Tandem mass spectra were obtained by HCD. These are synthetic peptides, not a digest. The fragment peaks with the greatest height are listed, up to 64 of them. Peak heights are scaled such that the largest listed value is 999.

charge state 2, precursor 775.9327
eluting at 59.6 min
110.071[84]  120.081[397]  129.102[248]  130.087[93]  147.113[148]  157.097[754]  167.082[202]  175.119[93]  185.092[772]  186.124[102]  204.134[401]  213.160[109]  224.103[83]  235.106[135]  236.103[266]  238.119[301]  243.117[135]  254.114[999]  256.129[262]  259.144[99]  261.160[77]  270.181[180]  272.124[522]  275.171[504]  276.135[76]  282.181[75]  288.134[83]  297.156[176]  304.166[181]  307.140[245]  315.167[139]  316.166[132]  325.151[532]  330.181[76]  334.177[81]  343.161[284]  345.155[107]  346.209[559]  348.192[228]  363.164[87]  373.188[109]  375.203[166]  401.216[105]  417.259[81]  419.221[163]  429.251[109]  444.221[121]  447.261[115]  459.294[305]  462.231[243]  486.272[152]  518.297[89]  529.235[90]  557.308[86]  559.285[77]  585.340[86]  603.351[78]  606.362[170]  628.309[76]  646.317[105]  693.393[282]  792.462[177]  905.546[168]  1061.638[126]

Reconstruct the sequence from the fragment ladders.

Given a precursor m/z of 775.9327 and a charge of 2+, the neutral mass equals 1549.851 Da.

From a start of water plus a proton (19.018), the y ions read from the C-terminal end:
y1 147.113: +128.095 = K
y2 204.134: +57.021 = G
y3 275.171: +71.037 = A
y4 346.209: +71.038 = A
y5 459.294: +113.085 = L/I
y6 606.362: +147.068 = F
y7 693.393: +87.031 = S
y8 792.462: +99.069 = V
y9 905.546: +113.084 = L/I
y? 1061.638: +156.092 = a mass that would fit R, or G + V
MH+ minus the last y ion: 489.22 = unidentified residues

Here is the b series, read from the N-terminus and starting from a proton (1.007):
b2 185.092: +184.085 = a mass that would fit P + S
b3 272.124: +87.032 = S
b4 343.161: +71.037 = A
b? 646.317: +303.156 = a mass that would fit F + R, or M(+15.99) + R

Across the two ladders, b 343.161 to the complement of y 1061.638: 147.07 = F

What the steps support is <184.085>SAF<156.092>LVSFLAAGK; they leave the rest open. I and L are not distinguished.

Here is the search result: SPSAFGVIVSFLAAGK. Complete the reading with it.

- SP: calculated 184.085, observed 184.085
- GV: calculated 156.090, observed 156.092
The whole peptide comes to 1549.850 Da, against 1549.851 measured.

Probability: 99%
Fragment annotation: imm. F 120.081; y1-H2O 129.102; y1-NH3 130.087; y1 147.113; a2 157.097; b2-H2O 167.082; b2 185.092; y2-H2O 186.124; y2 204.134; internal VI 213.160; internal SF 235.106; internal PSA-H2O 238.119; b3-H2O 254.114; internal PSA 256.129; internal FL 261.160; internal GVI 270.181; b3 272.124; y3 275.171; internal AFG 276.135; internal FGV 304.166; a4 315.167; internal VSF-H2O 316.166; b4-H2O 325.151; internal SFL-H2O 330.181; internal VSF 334.177; b4 343.161; y4 346.209; internal SFL 348.192; internal SAFG 363.164; internal AFGV 375.203; internal IVSF 447.261; y5 459.294; internal PSAFGV 559.285; y6 606.362; b7-H2O 628.309; b7 646.317; y7 693.393; y8 792.462; y9 905.546; y11 1061.638